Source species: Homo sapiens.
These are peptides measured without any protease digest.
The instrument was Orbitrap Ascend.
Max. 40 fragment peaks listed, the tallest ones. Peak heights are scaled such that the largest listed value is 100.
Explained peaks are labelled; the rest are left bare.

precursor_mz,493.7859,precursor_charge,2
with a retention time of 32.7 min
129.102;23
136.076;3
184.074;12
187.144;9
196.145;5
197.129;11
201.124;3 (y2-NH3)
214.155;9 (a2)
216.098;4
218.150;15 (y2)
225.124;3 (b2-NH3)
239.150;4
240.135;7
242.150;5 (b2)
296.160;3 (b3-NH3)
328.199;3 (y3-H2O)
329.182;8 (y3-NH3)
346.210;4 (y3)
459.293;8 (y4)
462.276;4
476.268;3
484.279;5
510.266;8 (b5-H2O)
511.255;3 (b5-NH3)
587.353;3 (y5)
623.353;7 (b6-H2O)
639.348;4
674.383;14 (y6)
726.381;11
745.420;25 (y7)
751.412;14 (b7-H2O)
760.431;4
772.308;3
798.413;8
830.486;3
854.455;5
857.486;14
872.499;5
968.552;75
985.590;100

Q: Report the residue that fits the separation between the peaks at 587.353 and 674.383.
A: Gap 87.030: serine (S), residue mass 87.032.

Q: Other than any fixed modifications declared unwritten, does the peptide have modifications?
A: No modifications to list.

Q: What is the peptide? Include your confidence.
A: QLASQIQKA (almost certain)

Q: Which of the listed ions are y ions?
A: y2, y3, y4, y5, y6 and y7.

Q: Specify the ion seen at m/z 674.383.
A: The signal at m/z 674.383 is annotated y6: the last 6 residues (SQIQKA), charge 1+.

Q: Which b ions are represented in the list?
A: b2.